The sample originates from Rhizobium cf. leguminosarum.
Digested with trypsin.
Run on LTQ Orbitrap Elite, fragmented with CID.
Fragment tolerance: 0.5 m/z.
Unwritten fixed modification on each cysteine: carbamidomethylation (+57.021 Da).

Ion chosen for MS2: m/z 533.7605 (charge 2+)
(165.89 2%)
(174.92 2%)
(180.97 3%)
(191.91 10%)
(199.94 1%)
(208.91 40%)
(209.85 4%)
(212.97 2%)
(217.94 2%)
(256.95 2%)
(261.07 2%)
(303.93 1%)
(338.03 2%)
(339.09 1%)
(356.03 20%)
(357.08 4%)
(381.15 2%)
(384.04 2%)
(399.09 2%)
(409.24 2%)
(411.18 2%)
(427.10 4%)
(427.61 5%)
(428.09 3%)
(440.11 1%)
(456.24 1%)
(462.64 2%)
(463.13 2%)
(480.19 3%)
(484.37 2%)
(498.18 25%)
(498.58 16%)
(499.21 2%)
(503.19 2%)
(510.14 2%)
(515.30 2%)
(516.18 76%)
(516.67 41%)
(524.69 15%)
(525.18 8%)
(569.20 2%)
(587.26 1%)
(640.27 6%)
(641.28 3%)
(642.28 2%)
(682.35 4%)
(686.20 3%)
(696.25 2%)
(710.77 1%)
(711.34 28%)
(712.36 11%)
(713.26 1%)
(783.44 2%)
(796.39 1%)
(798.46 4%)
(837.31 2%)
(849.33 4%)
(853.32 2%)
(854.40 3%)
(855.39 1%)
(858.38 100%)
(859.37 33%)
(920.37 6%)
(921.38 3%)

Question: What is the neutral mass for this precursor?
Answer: Taking the proton mass 1.00728 off the m/z and then multiplying by 2 gives 1065.506 Da.

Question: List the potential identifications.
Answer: AHFACVYAK
Probability correct: 0.99

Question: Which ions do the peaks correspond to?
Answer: 208.91: b2, 356.03: b3 or y6++, 427.10: b4, 480.19: y4, 498.18: y8++, 524.69: precursor-H2O++, 569.20: b5-H2O, 640.27: y5, 641.28: y5 isotope, 686.20: b6, 711.34: y6, 712.36: y6 isotope, 849.33: b7, 858.38: y7, 859.37: y7 isotope, 920.37: b8, 921.38: b8 isotope

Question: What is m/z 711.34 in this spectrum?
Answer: The annotation at m/z 711.34 is y6, which stands for the last 6 residues (ACVYAK), charge 1+.

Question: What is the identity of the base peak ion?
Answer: m/z 858.38 = y7; the last 7 residues (FACVYAK), charge 1+.

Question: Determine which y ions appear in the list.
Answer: y4, y5, y6, y7 and y8.